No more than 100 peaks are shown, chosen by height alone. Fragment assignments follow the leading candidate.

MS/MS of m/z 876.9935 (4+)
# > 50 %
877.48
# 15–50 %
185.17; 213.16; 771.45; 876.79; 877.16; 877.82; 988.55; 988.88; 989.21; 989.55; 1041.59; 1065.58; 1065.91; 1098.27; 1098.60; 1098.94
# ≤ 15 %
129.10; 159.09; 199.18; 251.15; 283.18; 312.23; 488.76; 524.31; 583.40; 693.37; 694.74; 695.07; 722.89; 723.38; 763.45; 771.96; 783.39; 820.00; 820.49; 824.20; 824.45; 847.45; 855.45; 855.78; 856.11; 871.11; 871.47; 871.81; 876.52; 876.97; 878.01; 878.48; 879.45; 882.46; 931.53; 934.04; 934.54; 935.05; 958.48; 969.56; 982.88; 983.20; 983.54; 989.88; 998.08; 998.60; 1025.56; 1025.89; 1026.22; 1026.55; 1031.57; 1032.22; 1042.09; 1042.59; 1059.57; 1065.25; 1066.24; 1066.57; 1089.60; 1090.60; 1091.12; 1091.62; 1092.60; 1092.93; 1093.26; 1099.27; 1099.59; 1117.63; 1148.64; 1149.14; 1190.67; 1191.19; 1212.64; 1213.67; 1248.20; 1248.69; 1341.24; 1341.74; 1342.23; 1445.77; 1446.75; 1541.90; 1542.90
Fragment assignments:
583.40 → y5+
763.45 → y14++
820.00 → y15++ +L
934.04 → y17++ +ID
998.08 → y18++ +Q
1041.59 → y19++ +S
694.74 → y19+++
1091.12 → y20++ +V
1148.64 → y21++ +D
1212.64 → y22++ +Q
1248.20 → y23++ +A
1341.24 → y24++ +W
988.55 → y27+++ +PGK
1031.57 → y28+++ +E
1065.25 → y29+++ +T
1098.27 → y30+++ +V
213.16 → b2+ +VI
312.23 → b3+ +V
524.31 → b5-H2O+
185.17 → a2+
283.18 → internal PGK
159.09 → imm W
695.07 → y19+++ isotope
820.49 → y15++ isotope
934.54 → y17++ isotope
988.88 → y27+++ isotope
989.21 → y27+++ 2nd isotope
989.55 → y27+++ 3rd isotope
1042.09 → y19++ isotope
1042.59 → y19++ 2nd isotope
1065.58 → y29+++ isotope
1065.91 → y29+++ 2nd isotope
1066.24 → y29+++ 3rd isotope
1091.62 → y20++ isotope
1098.60 → y30+++ isotope
1098.94 → y30+++ 2nd isotope
1099.27 → y30+++ 3rd isotope
1149.14 → y21++ isotope
1248.69 → y23++ isotope
1341.74 → y24++ isotope
1342.23 → y24++ 2nd isotope
Top candidate: VIVTEPGKWAQDVSQIDLTVSRDAKGQPVLVR [99%]
Mods: none; Molecular formula: C155H258N44O48; Calculated monoisotopic mass: 3503.9100 Da; Explained intensity: 51%; Bonds covered: 15 of 31; Source protein: Bacterial capsule synthesis protein PGA_cap YfkN (DEACI_0585, A0A8S0WNU7); Protein positions: 789-820; Species: Acididesulfobacillus acetoxydans; Order not fixed by the main ion series: V1-I2, P6-K8, I16-D17, T19-Q27, P28-R32
Apparently also in the isolation window: HLSNGLAWPIPITLSVSKEQAAGLK [z=3] - b2+ 251.15, b7+ 693.37, b8+ 879.45, y9+ 931.53, b10+ 1089.60, y11+ 1117.63, y15+ 1541.90

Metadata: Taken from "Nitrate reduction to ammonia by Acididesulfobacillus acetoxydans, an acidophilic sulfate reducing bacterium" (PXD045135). Origin (species): Acididesulfobacillus acetoxydans. The sample: strain: DSM 29876; material: cells; medium: anoxic basal medium with glycerol and yeast extract; time: mid-exponential phase; treatment: sulfate as electron acceptor (20 mM sulfate). The protease here was trypsin. Fragmentation: HCD; instrument: Orbitrap Exploris 480.